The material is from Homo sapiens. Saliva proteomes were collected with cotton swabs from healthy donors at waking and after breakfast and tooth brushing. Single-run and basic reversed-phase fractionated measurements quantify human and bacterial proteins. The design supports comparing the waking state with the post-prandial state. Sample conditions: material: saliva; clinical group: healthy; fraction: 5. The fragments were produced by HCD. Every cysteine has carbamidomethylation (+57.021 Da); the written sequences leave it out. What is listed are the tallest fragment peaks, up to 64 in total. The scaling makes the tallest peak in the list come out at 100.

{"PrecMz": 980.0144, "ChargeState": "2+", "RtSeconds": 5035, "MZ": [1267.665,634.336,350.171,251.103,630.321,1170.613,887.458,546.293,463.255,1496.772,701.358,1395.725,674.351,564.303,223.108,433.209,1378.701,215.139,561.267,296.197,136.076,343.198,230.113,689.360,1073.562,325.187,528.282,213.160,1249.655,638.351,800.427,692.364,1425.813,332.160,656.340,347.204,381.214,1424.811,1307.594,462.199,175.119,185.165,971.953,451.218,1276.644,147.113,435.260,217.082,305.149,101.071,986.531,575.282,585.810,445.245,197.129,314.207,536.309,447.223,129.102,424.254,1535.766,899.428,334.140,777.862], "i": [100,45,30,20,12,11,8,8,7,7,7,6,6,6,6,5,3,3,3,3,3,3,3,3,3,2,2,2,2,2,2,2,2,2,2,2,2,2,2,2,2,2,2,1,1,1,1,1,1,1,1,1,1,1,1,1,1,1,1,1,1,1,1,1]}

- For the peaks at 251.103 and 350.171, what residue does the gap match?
  Observed 99.068, residue mass 99.068, matched to valine (V).

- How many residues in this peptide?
  It has 19 residues.

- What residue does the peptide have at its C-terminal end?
  Arginine, written R.

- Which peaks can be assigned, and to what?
  * 101.071 = imm. Q
* 136.076 = imm. Y
* 175.119 = y(1)
* 185.165 = internal-VL-CO
* 197.129 = internal-LT-H2O
* 213.160 = internal-VL
* 215.139 = internal-LT
* 223.108 = a(2)
* 230.113 = internal-TQ
* 251.103 = b(2)
* 296.197 = internal-VLT-H2O
* 314.207 = internal-VLT
* 325.187 = internal-VAPG
* 332.160 = b(3)-H2O
* 343.198 = internal-LTQ
* 347.204 = y(3)
* 350.171 = b(3)
* 381.214 = internal-PPSV
* 435.260 = a(4)
* 445.245 = b(4)-H2O
* 463.255 = b(4)
* 528.282 = y(11)-H2O 2+
* 536.309 = a(5)
* 546.293 = b(5)-H2O
* 564.303 = b(5)
* 585.810 = y(12) 2+
* 630.321 = y(6)
* 634.336 = y(13) 2+
* 674.351 = b(6)-H2O
* 689.360 = y(14)-H2O 2+
* 692.364 = b(6)
* 701.358 = y(7)
* 800.427 = y(8)
* 887.458 = y(9)
* 986.531 = y(10)
* 1073.562 = y(11)
* 1170.613 = y(12)
* 1249.655 = y(13)-H2O
* 1267.665 = y(13)
* 1378.701 = y(14)-NH3
* 1395.725 = y(14)
* 1496.772 = y(15)

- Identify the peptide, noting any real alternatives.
  1. SYVLTQPPSVSVAPGQ(deam)TAR (0.99)

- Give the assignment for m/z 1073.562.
  The ion y(11) gives the peak at m/z 1073.562; it corresponds to the last 11 residues (SVSVAPGQTAR), charge 1+.

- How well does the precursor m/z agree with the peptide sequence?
  A theoretical m/z of 980.0127 puts the error at +1.7 ppm.